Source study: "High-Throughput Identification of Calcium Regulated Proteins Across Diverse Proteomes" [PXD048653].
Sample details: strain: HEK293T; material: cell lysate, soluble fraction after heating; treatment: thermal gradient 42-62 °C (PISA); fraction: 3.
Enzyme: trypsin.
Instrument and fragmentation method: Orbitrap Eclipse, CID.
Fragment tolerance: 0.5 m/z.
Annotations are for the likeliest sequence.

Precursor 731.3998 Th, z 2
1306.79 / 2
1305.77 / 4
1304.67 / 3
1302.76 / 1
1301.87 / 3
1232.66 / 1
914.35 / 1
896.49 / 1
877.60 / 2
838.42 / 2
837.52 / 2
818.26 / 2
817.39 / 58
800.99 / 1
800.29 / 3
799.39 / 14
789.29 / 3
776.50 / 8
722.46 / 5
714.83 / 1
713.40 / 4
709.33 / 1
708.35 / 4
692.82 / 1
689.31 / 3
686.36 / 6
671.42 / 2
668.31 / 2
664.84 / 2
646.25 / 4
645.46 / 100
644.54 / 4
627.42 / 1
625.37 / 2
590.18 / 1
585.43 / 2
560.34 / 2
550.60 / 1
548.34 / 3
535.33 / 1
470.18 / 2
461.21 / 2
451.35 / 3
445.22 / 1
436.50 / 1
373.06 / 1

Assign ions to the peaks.
451.35 -> y1 +K[+304.2071], 548.34 -> y2 +P, 645.46 -> y3 +P, 776.50 -> y4 +M, 585.43 -> b5, 686.36 -> b6 +T, 817.39 -> b7 +M, 799.39 -> b7-H2O, 722.46 -> p-H2O^2, 818.26 -> b7+i

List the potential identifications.
IVEQDTMPPK[+304.2071]
Posterior probability: 99%

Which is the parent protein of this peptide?
ATP-dependent RNA helicase DDX3X (DDX3X, O00571), residues 364 to 373; number of other genes with the same peptide: 1.

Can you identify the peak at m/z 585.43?
The identity of the m/z 585.43 peak is b5: the first 5 residues (IVEQD), charge 1+.